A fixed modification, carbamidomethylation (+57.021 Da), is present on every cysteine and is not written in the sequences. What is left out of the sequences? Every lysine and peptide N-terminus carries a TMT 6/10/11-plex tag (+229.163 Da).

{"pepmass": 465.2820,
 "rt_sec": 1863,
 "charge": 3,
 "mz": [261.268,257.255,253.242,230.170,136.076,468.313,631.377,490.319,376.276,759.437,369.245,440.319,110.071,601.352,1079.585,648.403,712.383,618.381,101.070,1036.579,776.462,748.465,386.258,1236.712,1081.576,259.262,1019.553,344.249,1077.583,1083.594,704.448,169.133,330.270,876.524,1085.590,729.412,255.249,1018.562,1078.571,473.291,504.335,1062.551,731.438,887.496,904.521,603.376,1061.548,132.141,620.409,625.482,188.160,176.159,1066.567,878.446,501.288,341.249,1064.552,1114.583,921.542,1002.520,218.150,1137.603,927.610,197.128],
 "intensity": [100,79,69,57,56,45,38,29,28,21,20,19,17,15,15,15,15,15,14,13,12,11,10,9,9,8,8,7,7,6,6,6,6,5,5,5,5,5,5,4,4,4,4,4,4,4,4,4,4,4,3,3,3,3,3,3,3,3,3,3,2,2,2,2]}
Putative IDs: {"RVYQQNK": "98%"}
Chemical formula: C56[13C]8H106N16[15N]2O16; Monoisotopic mass: 1392.8243 Da; Matched intensity: 43%; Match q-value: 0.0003; Protein match: Eukaryotic translation initiation factor 3 subunit D (MGAL_10B036759, A0A8B6EC57); Organism: Mytilus galloprovincialis; Neutral mass: 1392.824 Da
Fragment matches:
376.276 y_1
490.319 y_2
618.381 y_3
648.403 b_3
776.462 b_4
904.521 b_5
1018.562 b_6
473.291 y_2-NH3
601.352 y_3-NH3
729.412 y_4-NH3
468.313 b_2-NH3
631.377 b_3-NH3
759.437 b_4-NH3
887.496 b_5-NH3
620.409 a_3
748.465 a_4
876.524 a_5
101.070 immonium Q
136.076 immonium Y
230.170 tag ion

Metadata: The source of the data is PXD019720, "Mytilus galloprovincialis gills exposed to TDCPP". The sample was prepared from Mytilus galloprovincialis. The sample: run type: fraction series; material: gills; mixed conditions: control, solvent control (acetone) and TDCPP 10 µg/L at 7 and 28 days; extract: high pH reversed-phase peptide fraction; fraction: fraction 6. Digestion of the proteins employed trypsin. Spectra were acquired on LTQ Orbitrap Elite.